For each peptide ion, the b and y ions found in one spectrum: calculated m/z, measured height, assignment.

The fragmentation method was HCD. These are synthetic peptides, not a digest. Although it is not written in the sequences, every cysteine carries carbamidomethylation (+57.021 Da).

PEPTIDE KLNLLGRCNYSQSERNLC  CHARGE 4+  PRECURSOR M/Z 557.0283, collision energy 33
peak 179.048 100 <y1>; peak 242.186 5 <b2>; peak 292.133 4 <y2>; peak 356.229 5 <b3>; peak 389.679 2 <y6^2+>; peak 398.264 1 <b7^2+>;
peak 440.568 3 <b11^3+>; peak 469.313 12 <b4>; peak 478.279 1 <b8^2+>; peak 535.300 44 <b9^2+>; peak 562.277 13 <y4>; peak 582.397 2 <b5>;
peak 607.313 5 <b15^3+>; peak 616.832 13 <b10^2+>; peak 645.327 18 <b16^3+>; peak 660.348 9 <b11^2+>; peak 683.022 7 <b17^3+>; peak 691.319 9 <y5>;
peak 724.377 3 <b12^2+>; peak 778.351 26 <y6>; peak 832.415 2 <b14^2+>; peak 906.410 4 <y7>; peak 967.487 4 <b16^2+>; peak 993.442 2 <y8>

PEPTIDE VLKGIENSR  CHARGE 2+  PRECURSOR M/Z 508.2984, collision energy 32
peak 175.119 3 <y1>; peak 213.160 9 <b2>; peak 262.151 1 <y2>; peak 341.255 1 <b3>; peak 376.194 6 <y3>; peak 398.276 4 <b4>;
peak 402.222 91 <y7^2+>; peak 458.764 24 <y8^2+>; peak 505.237 14 <y4>; peak 511.360 2 <b5>; peak 618.321 10 <y5>; peak 675.342 100 <y6>;
peak 803.437 48 <y7>; peak 916.521 4 <y8>

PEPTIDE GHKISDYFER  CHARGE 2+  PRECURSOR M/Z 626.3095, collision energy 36
peak 175.119 42 <y1>; peak 195.088 100 <b2>; peak 304.162 2 <y2>; peak 323.183 14 <b3>; peak 436.267 11 <b4>; peak 451.230 4 <y3>;
peak 529.269 7 <y8^2+>; peak 597.799 3 <y9^2+>; peak 614.293 48 <y4>; peak 729.320 7 <y5>; peak 816.352 52 <y6>; peak 929.436 69 <y7>;
peak 1057.531 61 <y8>